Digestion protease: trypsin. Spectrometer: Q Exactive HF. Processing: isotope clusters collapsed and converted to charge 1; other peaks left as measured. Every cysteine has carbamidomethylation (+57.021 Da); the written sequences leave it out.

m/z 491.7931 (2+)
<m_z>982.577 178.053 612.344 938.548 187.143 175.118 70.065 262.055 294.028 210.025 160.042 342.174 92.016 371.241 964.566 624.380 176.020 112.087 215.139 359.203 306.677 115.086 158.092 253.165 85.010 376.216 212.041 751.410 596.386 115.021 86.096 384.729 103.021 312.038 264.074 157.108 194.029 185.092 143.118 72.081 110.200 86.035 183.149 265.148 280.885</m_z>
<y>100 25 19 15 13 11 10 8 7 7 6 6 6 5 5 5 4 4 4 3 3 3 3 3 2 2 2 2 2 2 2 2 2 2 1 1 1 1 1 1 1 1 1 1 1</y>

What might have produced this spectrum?
1) TLRPGVPSR (confidence 0.95)

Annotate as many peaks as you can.
175.118 -> y1 | 359.203 -> y3 | 612.344 -> y6 | 306.677 -> y6^2 | 384.729 -> y7^2 | 215.139 -> b2 | 371.241 -> b3 | 624.380 -> b6 | 157.108 -> y1-18 | 158.092 -> y1-17 | 342.174 -> y3-17 | 751.410 -> y7-17 | 376.216 -> y7-17^2 | 187.143 -> a2 | 596.386 -> a6 | 982.577 -> p | 70.065 -> immonium P | 72.081 -> immonium V | 86.096 -> immonium L/I | 112.087 -> immonium R-17